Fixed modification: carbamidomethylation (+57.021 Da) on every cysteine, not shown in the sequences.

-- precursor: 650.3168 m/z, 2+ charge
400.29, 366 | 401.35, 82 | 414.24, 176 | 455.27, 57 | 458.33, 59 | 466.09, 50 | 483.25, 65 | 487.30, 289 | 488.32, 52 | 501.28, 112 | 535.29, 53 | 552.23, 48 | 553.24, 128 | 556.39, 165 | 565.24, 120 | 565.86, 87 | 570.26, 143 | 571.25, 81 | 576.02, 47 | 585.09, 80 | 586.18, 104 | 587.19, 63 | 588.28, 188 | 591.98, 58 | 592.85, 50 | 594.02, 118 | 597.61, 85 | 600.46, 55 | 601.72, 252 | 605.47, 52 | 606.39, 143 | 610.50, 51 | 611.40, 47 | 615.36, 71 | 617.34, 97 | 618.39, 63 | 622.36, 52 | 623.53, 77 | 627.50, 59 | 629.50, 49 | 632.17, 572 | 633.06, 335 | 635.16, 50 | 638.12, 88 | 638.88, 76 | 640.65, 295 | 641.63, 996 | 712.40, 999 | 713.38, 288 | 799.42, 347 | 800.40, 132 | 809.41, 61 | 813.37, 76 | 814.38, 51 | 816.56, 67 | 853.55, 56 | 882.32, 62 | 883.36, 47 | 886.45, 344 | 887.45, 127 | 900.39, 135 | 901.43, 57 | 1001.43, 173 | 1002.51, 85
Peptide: LGQDSSPQSPQR
Match confidence: confident
PTMs: none | Precursor mass error: -1.9 ppm | Intensity explained: 59% | Precursor neutral mass: 1298.619 Da | Stretches of unproven order: P10-R12
Peak labels:
400.29	y3
401.35	y3 iso1
414.24	b4
483.25	b5-H2O
487.30	y4
488.32	y4 iso1
501.28	b5
565.24	y10^2+
570.26	b6-H2O
588.28	b6
594.02	y11^2+
615.36	y5
641.63	precursor-H2O^2+
712.40	y6
713.38	y6 iso1
799.42	y7
800.40	y7 iso1
813.37	b8
814.38	b8 iso1
882.32	b9-H2O
886.45	y8
887.45	y8 iso1
900.39	b9
901.43	b9 iso1
1001.43	y9
1002.51	y9 iso1

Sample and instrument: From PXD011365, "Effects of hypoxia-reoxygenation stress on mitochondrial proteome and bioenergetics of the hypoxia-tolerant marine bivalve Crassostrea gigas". Sample: Magallana gigas. The sample: material: gill mitochondria; extract: phosphoprotein-enriched mitochondrial proteins. Digestion: trypsin. The technique used to fragment the peptides was CID. Fragment m/z values are accurate only to about 0.5.